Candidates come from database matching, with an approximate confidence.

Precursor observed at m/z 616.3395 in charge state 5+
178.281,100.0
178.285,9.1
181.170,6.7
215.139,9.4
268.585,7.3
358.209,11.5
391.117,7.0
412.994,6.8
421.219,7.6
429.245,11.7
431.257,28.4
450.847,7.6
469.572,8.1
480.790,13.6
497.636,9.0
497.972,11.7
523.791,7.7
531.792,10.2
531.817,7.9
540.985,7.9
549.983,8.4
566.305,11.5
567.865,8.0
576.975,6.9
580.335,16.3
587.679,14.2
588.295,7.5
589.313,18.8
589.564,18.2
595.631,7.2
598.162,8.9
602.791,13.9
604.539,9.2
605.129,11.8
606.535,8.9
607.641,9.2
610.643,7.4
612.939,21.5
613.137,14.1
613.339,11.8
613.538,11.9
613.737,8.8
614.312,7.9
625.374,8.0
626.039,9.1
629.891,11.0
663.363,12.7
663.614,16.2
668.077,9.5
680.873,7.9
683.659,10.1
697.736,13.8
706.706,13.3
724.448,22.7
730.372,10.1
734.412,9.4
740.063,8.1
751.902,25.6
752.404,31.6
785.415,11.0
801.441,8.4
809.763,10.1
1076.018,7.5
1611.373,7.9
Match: GRLNVLAHVLGKPYEIIFSEFQHAPNK (0.90)
Modified residues: none
Mass error: +0.0 ppm
Bond coverage: 11 of 26
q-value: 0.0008
Species: Bacillus subtilis
Observed mass: 3076.661 Da
Ion assignments:
358.209  y3
429.245  y4
566.305  y5
421.219  y7++
602.791  y10++
706.706  y18+++
785.415  y20+++
724.448  b7
431.257  b8++
480.790  b9++
629.891  b12++
549.983  b15+++
587.679  b16+++
625.374  b17+++
612.939  p-NH3^5
613.137  p-NH3^5 M+1
613.339  p-NH3^5 M+2
613.538  p-NH3^5 M+3

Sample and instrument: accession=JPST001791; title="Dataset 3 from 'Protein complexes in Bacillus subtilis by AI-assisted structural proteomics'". Sample from Bacillus subtilis subsp. subtilis str. 168. In-cell crosslinking mass spectrometry with the cleavable crosslinker DSSO was used to map protein-protein interactions in Bacillus subtilis. For this dataset the soluble proteome of crosslinked cells was separated by protein size exclusion chromatography into pools, each digested, with crosslinked peptides enriched and fractionated by cation exchange and peptide size exclusion chromatography before LC-MS; results were used to validate AlphaFold-Multimer models. The sample: strain: 168; material: cells, soluble proteome; treatment: in-cell crosslinking with DSSO; extract: crosslinked peptides enriched by cation exchange and size exclusion chromatography. Proteolysis: trypsin. Spectra were acquired on Orbitrap Fusion Lumos.